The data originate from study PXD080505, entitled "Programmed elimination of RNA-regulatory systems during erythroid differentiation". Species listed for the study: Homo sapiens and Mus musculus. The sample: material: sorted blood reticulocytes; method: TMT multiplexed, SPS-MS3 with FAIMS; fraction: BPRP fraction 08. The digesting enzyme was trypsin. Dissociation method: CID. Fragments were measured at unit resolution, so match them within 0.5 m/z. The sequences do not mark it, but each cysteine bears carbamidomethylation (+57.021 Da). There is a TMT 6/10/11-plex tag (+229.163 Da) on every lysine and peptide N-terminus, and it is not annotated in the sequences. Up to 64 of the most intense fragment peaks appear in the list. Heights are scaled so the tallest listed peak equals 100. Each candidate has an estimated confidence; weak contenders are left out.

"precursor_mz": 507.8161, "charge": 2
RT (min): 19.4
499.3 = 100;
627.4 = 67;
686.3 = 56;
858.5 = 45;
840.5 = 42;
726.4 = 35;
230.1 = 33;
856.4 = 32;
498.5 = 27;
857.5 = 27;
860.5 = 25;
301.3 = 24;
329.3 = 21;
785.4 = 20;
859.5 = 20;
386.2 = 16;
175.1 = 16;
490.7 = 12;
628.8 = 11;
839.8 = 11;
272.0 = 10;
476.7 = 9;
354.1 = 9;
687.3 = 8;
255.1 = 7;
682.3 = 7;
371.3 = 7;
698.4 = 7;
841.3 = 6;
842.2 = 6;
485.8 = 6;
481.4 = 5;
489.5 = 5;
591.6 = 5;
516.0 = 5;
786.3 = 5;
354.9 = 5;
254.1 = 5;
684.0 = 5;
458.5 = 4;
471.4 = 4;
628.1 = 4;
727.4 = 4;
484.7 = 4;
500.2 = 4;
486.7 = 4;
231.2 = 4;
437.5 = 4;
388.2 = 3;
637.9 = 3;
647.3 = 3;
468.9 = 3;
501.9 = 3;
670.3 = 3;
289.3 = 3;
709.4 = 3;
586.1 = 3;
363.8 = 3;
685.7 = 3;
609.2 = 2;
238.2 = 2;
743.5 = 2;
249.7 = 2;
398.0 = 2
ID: VGLQVNR
Certainty: 98%
Monoisotopic mass: 1013.6185 Da; Precursor error: -0.8 ppm; Share of listed intensity explained: 37%; Bond coverage: 5 of 6; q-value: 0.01; From protein: Mitochondrial 2-oxodicarboxylate carrier (Slc25a21, Q8BZ09); Position in protein: 134-140; Species: Mus musculus; Residues the ladder does not order: L3-Q4
Ions assigned:
175.1,y1
289.3,y2
388.2,y3
686.3,y6
329.3,b1
386.2,b2
627.4,b4
726.4,b5
840.5,b6
371.3,y3-NH3
709.4,b5-NH3
301.3,a1
471.4,a3
687.3,y6 M+1
727.4,b5 M+1